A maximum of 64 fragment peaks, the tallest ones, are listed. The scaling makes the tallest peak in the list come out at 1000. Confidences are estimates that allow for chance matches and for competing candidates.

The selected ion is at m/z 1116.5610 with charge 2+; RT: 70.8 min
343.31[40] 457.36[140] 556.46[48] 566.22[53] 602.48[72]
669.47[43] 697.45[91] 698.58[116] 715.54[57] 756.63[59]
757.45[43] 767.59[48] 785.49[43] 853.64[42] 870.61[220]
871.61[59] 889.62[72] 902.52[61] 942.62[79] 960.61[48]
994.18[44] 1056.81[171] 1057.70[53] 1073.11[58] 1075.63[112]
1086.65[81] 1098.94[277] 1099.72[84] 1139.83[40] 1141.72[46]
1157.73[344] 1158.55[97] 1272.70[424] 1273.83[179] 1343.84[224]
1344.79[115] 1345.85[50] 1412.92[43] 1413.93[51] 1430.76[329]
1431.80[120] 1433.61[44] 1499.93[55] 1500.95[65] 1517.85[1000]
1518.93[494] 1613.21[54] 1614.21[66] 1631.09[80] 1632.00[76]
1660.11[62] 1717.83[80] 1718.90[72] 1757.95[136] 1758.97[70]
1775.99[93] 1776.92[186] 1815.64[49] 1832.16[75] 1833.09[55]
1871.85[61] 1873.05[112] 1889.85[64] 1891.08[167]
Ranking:
#1 ATDINSISSADTWNSLVNPVK (high, 99%)
PTMs: none | Monoisotopic mass: 2231.1070 Da | Precursor error: +0.2 ppm | Explained intensity: 75% | Protein match: CNA-B domain-containing protein (SAMN02745229_01518, A0A1M5YIN7) | Residues: 98-118 | Precursor neutral mass: 2231.107 Da | Order not shown by the fragments: A1-I4, P19-K21
Peaks accounted for:
343.31[40](y3) 457.36[140](y4) 556.46[48](y5) 566.22[53](none) 602.48[72](b6)
669.47[43](y6) 697.45[91](b7-H2O) 698.58[116](b7-NH3) 715.54[57](b7) 756.63[59](y7)
757.45[43](none) 767.59[48](none) 785.49[43](b8-NH3) 853.64[42](y8-NH3) 870.61[220](y8)
871.61[59](none) 889.62[72](b9) 902.52[61](none) 942.62[79](b10-H2O) 960.61[48](b10)
994.18[44](none) 1056.81[171](y9) 1057.70[53](none) 1073.11[58](none) 1075.63[112](b11)
1086.65[81](none) 1098.94[277](none) 1099.72[84](none) 1139.83[40](y10-H2O) 1141.72[46](none)
1157.73[344](y10) 1158.55[97](none) 1272.70[424](y11) 1273.83[179](y11 M+1) 1343.84[224](y12)
1344.79[115](none) 1345.85[50](none) 1412.92[43](y13-H2O) 1413.93[51](y13-NH3) 1430.76[329](y13)
1431.80[120](y13 M+1) 1433.61[44](none) 1499.93[55](y14-H2O) 1500.95[65](y14-NH3) 1517.85[1000](y14)
1518.93[494](y14 M+1) 1613.21[54](none) 1614.21[66](none) 1631.09[80](y15) 1632.00[76](y15 M+1)
1660.11[62](none) 1717.83[80](y16) 1718.90[72](y16 M+1) 1757.95[136](b17-H2O) 1758.97[70](none)
1775.99[93](b17) 1776.92[186](none) 1815.64[49](none) 1832.16[75](y17) 1833.09[55](y17 M+1)
1871.85[61](b18-H2O) 1873.05[112](b18-NH3) 1889.85[64](b18) 1891.08[167](none)

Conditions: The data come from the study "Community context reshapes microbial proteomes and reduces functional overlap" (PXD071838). Pellets sonicated, supernatant proteins enriched with StrataClean beads; SDS-PAGE lanes cut and in-gel digested (pairwise pellets: S-Trap plus basic pH RP fractionation). C18 nanoLC 100 min gradient, CID on LTQ Orbitrap, Orbitrap Velos Pro or Orbitrap Elite. The digest was prepared with trypsin. The fragments were produced by CID. Expect fragment mass errors of up to 0.5 m/z.